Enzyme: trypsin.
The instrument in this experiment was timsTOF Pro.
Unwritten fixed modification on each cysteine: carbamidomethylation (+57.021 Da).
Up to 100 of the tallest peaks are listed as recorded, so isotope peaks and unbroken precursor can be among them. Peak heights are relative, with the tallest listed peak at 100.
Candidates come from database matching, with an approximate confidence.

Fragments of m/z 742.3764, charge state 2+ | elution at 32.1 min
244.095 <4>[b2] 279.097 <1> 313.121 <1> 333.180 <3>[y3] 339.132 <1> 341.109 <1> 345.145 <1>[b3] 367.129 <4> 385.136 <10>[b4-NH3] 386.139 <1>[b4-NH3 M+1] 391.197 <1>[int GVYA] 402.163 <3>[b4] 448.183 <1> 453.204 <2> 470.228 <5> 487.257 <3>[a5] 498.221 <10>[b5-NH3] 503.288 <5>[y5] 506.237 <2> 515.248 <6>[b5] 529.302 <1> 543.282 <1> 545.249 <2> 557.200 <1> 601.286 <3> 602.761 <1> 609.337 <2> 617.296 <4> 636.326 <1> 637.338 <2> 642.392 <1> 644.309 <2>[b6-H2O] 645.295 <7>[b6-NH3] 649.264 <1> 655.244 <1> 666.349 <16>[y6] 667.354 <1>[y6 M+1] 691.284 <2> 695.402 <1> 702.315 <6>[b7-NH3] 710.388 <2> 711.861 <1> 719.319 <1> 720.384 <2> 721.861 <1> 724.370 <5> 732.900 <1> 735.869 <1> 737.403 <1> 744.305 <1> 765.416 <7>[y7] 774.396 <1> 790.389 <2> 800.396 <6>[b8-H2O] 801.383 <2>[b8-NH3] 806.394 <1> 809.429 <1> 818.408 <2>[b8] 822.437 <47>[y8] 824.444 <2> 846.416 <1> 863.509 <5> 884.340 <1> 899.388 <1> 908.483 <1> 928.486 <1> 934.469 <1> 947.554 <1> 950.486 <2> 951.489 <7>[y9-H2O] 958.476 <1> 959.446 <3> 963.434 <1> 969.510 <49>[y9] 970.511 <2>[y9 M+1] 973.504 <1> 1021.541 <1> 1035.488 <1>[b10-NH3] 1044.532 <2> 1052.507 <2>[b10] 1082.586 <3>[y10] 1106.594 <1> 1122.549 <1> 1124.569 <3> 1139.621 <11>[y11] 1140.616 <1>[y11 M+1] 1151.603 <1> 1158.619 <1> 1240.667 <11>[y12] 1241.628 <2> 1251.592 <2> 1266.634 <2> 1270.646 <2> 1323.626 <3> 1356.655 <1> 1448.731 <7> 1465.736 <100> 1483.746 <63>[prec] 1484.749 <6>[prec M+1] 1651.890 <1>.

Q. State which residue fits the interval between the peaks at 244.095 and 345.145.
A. It works out to 101.050, which fits threonine (T) (residue mass 101.048).

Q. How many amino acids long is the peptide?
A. A total of 14 residues.

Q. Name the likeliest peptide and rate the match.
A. QDTGLFGVYAVADK (firm, 99%)

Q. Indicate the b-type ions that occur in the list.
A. b2, b3, b4, b5, b8 and b10.

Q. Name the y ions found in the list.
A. y3, y5, y6, y7, y8, y9, y10, y11 and y12.